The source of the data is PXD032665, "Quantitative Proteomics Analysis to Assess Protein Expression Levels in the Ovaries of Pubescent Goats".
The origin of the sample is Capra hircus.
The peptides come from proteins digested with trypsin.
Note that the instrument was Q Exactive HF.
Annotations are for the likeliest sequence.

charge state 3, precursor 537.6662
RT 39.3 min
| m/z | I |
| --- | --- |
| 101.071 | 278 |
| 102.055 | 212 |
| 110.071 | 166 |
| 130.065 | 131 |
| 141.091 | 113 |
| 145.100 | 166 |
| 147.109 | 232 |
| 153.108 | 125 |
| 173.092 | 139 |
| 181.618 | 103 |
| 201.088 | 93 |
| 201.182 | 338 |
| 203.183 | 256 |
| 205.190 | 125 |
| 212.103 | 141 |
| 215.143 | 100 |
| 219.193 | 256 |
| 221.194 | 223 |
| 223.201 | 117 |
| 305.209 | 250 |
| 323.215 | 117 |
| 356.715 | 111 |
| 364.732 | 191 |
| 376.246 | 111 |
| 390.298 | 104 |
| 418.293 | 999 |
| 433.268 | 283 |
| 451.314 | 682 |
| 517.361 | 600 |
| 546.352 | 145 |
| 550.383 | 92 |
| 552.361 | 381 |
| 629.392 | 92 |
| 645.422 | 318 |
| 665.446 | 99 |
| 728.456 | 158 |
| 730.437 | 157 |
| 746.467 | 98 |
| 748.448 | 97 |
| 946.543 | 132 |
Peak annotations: y1 +K[iTRAQ8plex] 451.314 | y2 +T 552.361 | y3 +L 665.446 | y5 2+ +AE 433.268 | b1 +[iTRAQ8plex]-L 418.293 | b2 +V 517.361 | b3 +Q 645.422 | b4 +T 746.467 | b6 +AE 946.543 | b4-H2O 728.456 | a1 390.298 | int TA 173.092 | imm Q 101.071 | imm E 102.055 | tag ion 305.209
Possible peptides:
* [iTRAQ8plex]-LVQTAELTK[iTRAQ8plex] (99%)
PTMs: an iTRAQ 8-plex tag on the N-terminus and an iTRAQ 8-plex tag on K9
Elemental formula: C58[13C]14H127N17[15N]2O21
Calculated mass: 1609.9864 Da
Cleavages seen: 7 of 8
Measured neutral mass: 1609.977 Da
Stretches of unproven order: A5-E6